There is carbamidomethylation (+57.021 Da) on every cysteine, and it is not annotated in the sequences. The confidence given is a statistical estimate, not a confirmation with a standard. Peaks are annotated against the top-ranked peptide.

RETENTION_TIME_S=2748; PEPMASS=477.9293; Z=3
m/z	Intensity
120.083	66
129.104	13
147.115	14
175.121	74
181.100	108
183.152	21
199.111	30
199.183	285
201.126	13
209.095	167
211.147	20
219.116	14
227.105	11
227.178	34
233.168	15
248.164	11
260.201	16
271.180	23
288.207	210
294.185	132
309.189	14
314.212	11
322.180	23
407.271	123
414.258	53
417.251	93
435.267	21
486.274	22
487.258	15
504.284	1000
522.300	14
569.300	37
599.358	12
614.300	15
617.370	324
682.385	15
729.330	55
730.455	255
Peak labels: 147.115 -> y1 | 248.164 -> y2 | 569.300 -> y5 | 682.385 -> y6 | 522.300 -> y9++ | 129.104 -> y1-H2O | 120.083 -> F immonium
First choice: MKETLFLGTYTK, 90%
Modifications: none
Theoretical neutral mass: 1430.7479 Da
Matched intensity: 5%
Stretches of unproven order: M1-E3, T4-F6, G8-Y10
Likely co-fragmented peptide: EPLISELR, 2+, precursor 478.78. Ions: 175.121 -> y1 | 227.105 -> b2 | 288.207 -> y2 | 417.251 -> y3 | 504.284 -> y4 | 617.370 -> y5 | 730.455 -> y6

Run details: Conditions of this sample: material: bacterial cells; medium: meat simulation medium; time: exponential growth phase. enzyme=trypsin. The measurements used Q Exactive HF-X as the mass spectrometer and HCD for fragmentation.